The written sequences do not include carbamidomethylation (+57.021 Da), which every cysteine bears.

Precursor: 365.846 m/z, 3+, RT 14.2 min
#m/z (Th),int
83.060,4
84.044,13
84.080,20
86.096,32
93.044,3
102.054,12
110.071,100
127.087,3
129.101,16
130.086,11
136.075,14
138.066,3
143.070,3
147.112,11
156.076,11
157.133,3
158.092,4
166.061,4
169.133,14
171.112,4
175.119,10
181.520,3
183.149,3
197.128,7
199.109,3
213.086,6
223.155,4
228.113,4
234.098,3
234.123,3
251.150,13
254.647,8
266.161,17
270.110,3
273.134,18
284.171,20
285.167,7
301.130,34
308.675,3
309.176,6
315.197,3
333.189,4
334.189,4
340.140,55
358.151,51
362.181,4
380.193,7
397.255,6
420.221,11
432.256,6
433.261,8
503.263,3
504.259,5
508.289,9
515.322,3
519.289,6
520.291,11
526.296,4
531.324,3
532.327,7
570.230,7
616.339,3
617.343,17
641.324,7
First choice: HYGPDELHK
Match confidence: 0.99
Elemental formula: C49H70N14O15; Share of listed intensity explained: 71%; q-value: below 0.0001; From protein: Microtubule associated protein SPM2 (SPM2, S8GR18); Location: 195-203; Taxon: Toxoplasma gondii; Neutral mass: 1094.516 Da; Order not fixed by the main ion series: H1-Y2
Peak identities: {"y1+": 147.11, "y2+": 284.17, "y3+": 397.26, "y4+": 526.30, "y5+": 641.32, "b2+": 301.13, "b3+": 358.15, "b5+": 570.23, "y1-H2O+": 129.10, "y1-NH3+": 130.09, "y2-H2O+": 266.16, "y4-H2O+": 508.29, "y4-H2O++": 254.65, "b3-H2O+": 340.14, "a2+": 273.13, "int PD": 213.09, "int LH-CO": 223.16, "int LH": 251.15, "int GPD": 270.11, "int ELH-H2O": 362.18, "int ELH": 380.19, "immonium E-H2O": 84.04, "immonium K-NH3": 84.08, "immonium L/I": 86.10, "immonium E": 102.05, "immonium H": 110.07, "immonium Y": 136.08}

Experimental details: Organism: Toxoplasma gondii ME49. Peptides were produced with trypsin as the protease. Data were collected on Orbitrap Eclipse.